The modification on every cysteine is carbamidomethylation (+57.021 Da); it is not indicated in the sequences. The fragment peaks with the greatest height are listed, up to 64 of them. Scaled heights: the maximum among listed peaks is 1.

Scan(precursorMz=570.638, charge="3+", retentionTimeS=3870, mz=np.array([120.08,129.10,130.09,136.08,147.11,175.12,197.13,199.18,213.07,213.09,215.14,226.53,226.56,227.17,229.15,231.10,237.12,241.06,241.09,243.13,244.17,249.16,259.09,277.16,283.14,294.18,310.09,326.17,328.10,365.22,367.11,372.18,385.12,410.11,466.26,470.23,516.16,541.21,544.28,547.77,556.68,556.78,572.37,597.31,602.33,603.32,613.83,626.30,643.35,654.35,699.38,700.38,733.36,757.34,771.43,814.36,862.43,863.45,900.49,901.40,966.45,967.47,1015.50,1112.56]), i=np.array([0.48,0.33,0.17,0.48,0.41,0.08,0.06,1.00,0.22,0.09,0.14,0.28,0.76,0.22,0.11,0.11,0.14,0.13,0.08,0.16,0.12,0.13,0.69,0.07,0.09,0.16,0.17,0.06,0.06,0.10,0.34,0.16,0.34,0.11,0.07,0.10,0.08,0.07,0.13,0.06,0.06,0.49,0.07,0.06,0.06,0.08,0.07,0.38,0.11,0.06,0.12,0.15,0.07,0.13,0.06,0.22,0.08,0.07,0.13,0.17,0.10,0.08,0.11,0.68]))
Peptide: LIEEIPDEKVSFYK [98%]
PTMs: none; Intensity explained: 43%; Bond coverage: 8 of 13; Taxon: Fervidobacterium changbaicum; Measured neutral mass: 1708.892 Da; Termini: one end was not made by the enzyme
Fragment annotation:
Imm-F: 120.08
y1-H2O: 129.10
y1-NH3: 130.09
Imm-Y: 136.08
y1: 147.11
a2: 199.18
b2: 227.17
int(IPD): 326.17
int(IEE): 372.18
int(PDEK): 470.23
y4: 544.28
y9-H2O 2+: 547.77
y9 2+: 556.78
y5: 643.35
y12-H2O 2+: 733.36
y6: 771.43
y7: 900.49
y8: 1015.50
y9: 1112.56

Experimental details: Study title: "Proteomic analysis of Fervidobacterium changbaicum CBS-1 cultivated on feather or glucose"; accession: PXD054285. The sample is from Fervidobacterium changbaicum. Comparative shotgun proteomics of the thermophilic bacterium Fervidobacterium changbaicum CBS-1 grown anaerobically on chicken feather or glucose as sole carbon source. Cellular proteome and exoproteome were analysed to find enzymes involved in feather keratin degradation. Experimental condition: strain: CBS-1; genome: CP026721. The protease used was trypsin. Measurements were performed with Orbitrap Exploris 480 as the instrument.